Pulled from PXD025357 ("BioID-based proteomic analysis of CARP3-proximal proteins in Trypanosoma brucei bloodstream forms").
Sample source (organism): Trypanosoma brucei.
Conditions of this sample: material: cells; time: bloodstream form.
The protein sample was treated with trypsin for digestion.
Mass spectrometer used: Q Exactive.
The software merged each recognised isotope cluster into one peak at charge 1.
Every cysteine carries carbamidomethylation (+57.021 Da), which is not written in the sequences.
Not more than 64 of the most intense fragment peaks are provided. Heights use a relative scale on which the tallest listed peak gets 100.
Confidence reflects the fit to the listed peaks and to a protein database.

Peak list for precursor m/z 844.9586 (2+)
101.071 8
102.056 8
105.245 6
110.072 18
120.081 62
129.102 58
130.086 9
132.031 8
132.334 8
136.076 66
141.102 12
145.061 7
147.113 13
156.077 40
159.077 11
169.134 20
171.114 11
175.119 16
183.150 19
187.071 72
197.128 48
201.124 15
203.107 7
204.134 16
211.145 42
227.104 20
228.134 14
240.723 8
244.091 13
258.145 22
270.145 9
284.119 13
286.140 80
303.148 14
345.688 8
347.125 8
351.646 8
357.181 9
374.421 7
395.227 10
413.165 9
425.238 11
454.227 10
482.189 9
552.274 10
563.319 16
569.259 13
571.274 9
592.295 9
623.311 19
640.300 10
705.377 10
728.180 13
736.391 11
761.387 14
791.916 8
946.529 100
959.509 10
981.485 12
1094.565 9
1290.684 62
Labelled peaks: 102.056 -> E immonium, 129.102 -> y1-H2O, 130.086 -> y1-NH3, 136.076 -> Y immonium, 147.113 -> y1, 159.077 -> a2, 187.071 -> b2, 244.091 -> int AN[Deamidated]G, 258.145 -> a3, 286.140 -> b3, 425.238 -> int PVID, 454.227 -> y4, 569.259 -> y5, 640.300 -> y6, 981.485 -> y9, 1094.565 -> y10, 1290.684 -> y12
Plausible peptides:
#1 GEVLPVIDLLAN[Deamidated]GYSK: 0.98
Calculated monoisotopic mass: 1687.9033 Da; Mass error: -0.4 ppm; Organism: Trypanosoma brucei; Neutral mass: 1687.903 Da